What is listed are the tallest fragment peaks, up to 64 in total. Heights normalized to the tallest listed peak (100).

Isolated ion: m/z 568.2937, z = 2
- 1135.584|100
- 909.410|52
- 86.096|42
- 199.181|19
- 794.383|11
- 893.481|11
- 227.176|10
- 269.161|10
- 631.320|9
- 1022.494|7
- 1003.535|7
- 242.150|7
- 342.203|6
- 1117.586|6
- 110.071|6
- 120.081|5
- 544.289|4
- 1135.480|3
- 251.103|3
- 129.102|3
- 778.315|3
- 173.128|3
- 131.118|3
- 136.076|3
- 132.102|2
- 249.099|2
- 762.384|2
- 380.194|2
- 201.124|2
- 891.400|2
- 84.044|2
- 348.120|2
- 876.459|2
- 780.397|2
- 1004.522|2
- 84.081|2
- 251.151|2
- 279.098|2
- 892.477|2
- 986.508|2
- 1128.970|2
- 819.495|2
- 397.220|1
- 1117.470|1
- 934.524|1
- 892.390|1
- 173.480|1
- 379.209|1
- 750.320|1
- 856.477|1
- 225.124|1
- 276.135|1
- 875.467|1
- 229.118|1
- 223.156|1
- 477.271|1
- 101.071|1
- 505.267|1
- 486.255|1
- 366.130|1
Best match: LLDYSFQHL, secure
Formula: C54H78N12O15; Error: +1.7 ppm; Matched intensity: 80%; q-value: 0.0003; Protein match: Actin-related protein 5 (ACTR5, Q9H9F9); Location: 112-120; Species: Homo sapiens; Observed mass: 1134.573 Da; Order taken from the database: none
Annotated peaks:
ion	m/z
imm(Q-NH3)	84.044
imm(L/I)	86.096
imm(Q)	101.071
imm(H)	110.071
imm(F)	120.081
y1	132.102
imm(Y)	136.076
a2	199.181
int. LD-CO	201.124
b2	227.176
int. LD	229.118
int. YS	251.103
y2-H2O	251.151
y2	269.161
int. FQ	276.135
int. DY	279.098
b3	342.203
int. DYS-H2O	348.120
int. DYS	366.130
y3-H2O	379.209
y3-NH3	380.194
y3	397.220
a4	477.271
b4	505.267
y4	544.289
y5	631.320
y6	794.383
y7-H2O	891.400
y7-NH3	892.390
y7	909.410
y8	1022.494
prec	1135.584

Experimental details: Sample organism: Homo sapiens. Which protease was used? None; the peptides were measured undigested. Acquisition was done on Orbitrap Fusion.